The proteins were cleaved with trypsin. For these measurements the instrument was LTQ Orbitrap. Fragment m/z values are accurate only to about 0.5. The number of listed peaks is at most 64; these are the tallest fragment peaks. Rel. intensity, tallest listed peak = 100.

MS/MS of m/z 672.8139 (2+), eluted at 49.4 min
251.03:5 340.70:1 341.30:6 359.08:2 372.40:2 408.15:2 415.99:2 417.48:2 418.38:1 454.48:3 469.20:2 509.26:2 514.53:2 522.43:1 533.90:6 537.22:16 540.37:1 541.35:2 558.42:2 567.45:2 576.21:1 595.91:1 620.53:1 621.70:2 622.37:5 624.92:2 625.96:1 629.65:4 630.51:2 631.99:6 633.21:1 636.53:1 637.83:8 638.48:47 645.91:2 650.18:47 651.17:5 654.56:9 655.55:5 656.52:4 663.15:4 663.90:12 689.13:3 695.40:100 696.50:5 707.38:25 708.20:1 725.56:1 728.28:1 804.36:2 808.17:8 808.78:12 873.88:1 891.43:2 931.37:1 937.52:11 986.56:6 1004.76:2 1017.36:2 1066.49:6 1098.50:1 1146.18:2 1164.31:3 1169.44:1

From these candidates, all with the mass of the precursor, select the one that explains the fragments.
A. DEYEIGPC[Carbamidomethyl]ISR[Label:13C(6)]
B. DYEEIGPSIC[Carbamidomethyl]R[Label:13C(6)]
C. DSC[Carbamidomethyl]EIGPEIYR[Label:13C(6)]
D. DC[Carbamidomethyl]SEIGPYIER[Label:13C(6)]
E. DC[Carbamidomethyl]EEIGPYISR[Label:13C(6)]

(B)
b and y ions with a match: 12 for A, 18 for B, 1 for C, 1 for D and 2 for E.

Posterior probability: 99%
Ion assignments:
251.03,a2
341.30,y2
408.15,b3
454.48,y3
533.90,y9++
537.22,b4
622.37,a5
638.48,y5
650.18,b5
651.17,b5 isotope
663.90,precursor-H2O++
695.40,y6
696.50,y6 isotope
707.38,b6
708.20,b6 isotope
808.78,y7
891.43,b8
937.52,y8
986.56,b9-H2O
1066.49,y9